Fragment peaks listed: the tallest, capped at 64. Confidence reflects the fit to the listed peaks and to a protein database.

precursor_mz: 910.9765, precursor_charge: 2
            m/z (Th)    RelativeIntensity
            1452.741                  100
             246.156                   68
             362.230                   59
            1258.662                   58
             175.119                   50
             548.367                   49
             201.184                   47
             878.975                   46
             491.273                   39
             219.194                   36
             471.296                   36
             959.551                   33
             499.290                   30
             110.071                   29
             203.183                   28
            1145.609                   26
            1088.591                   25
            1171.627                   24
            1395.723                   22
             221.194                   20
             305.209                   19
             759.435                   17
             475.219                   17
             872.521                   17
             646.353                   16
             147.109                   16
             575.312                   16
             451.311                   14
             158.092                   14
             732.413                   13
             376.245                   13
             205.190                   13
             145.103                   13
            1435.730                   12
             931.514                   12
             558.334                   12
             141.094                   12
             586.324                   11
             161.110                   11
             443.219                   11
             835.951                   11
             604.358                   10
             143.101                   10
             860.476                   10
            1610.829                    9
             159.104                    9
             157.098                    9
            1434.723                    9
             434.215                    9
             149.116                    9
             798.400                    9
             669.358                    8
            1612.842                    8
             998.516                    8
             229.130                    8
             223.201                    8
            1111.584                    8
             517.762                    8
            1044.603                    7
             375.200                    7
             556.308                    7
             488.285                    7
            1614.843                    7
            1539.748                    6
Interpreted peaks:
imm(H)	110.07
y1-NH3	158.09
y1	175.12
y2-NH3	229.13
y2	246.16
b1	362.23
y3	375.20
a2	471.30
y4	488.29
b2	499.29
a3	558.33
y5	575.31
b3	586.32
y6	646.35
b4-CH4SO	669.36
y7	759.44
b5-CH4SO	798.40
y8	872.52
parent-CH4SO^2	878.98
y9	959.55
b7-CH4SO	998.52
y10	1088.59
y11-CH4SO	1171.63
y12-CH4SO	1258.66
y13-CH4SO	1395.72
Proposed peptide: [iTRAQ8plex]-GHSM[Oxidation]ESILASIEAR
Match probability: 99%
Modified residues: an iTRAQ 8-plex tag on the N-terminus and oxidation on M4 | Explained intensity: 48% | Measured neutral mass: 1819.938 Da | Order not fixed by the main ion series: none

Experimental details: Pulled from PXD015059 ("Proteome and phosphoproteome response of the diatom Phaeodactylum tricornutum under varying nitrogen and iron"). The specimen is from Phaeodactylum tricornutum. Conditions of this sample: material: cells. The protease used was trypsin. The measurements were made on LTQ Orbitrap Velos.